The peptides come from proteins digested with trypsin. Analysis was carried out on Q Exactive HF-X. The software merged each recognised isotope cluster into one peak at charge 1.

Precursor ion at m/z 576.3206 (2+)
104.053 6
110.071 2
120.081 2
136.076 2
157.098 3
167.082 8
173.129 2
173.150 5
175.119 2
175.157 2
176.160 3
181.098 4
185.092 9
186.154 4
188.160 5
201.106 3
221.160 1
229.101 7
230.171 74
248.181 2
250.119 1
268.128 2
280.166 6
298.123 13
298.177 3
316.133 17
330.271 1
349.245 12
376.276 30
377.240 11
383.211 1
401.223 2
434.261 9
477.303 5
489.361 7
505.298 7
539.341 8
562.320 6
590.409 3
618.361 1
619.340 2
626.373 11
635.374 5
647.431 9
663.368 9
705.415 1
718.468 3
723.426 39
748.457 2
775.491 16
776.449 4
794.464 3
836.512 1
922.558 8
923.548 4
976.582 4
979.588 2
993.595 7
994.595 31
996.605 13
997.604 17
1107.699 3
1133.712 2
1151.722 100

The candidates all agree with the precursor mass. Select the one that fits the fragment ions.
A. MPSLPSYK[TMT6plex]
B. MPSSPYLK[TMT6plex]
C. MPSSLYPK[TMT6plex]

A, that is, MPSLPSYK[TMT6plex].

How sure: 99%
Fragment assignments:
mz,ion
376.276,y1
539.341,y2
626.373,y3
723.426,y4
836.512,y5
923.548,y6
229.101,b2
316.133,b3
705.415,y4-H2O
298.123,b3-H2O
201.106,a2
280.166,internal PSL-H2O
298.177,internal PSL
104.053,immonium M
136.076,immonium Y
230.171,tag ion